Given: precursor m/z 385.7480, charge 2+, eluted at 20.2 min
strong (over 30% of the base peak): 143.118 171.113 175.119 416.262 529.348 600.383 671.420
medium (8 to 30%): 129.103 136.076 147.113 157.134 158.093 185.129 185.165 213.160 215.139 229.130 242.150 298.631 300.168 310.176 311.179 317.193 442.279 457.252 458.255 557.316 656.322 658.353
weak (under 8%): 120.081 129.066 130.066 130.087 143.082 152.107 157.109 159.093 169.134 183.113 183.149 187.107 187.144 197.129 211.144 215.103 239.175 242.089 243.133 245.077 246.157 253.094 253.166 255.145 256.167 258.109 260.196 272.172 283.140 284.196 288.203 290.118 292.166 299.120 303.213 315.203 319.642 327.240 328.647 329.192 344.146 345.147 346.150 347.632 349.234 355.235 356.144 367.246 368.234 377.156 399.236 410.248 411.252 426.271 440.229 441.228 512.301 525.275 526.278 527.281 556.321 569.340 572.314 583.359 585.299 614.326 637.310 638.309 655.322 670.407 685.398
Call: VAALVAAR
Assignment confidence: very strong
Not ruled out: -
PTMs: none | Elemental formula: C34H63N11O9 | Error: +0.6 ppm | Intensity explained: 60% | Residues the ladder does not order: none
Fragment annotation: 600.383 [y6], 671.420 [y7], 416.262 [y4], 171.113 [b2], 143.118 [a2], 175.119 [y1], 529.348 [y5], 317.193 [y3], 185.165 [int(LV-CO)], 242.150 [b3], 213.160 [int(LV)], 157.134 [int(AL-CO)], 300.168 [y3-NH3], 229.130 [y2-NH3], 158.093 [y1-NH3], 185.129 [int(AL)], 284.196 [int(ALV)], 355.235 [b4], 256.167 [int(AAL)], 399.236 [y4-NH3], 246.157 [y2], 327.240 [a4], 143.082 [int(AA)], 583.359 [y6-NH3], 157.109 [y1-H2O]

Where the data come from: The sample is from Moorella thermoacetica ATCC 39073. Conditions of this sample: strain: ATCC 39073. Proteins were proteolysed with trypsin. These are HCD spectra acquired on Orbitrap Fusion Lumos.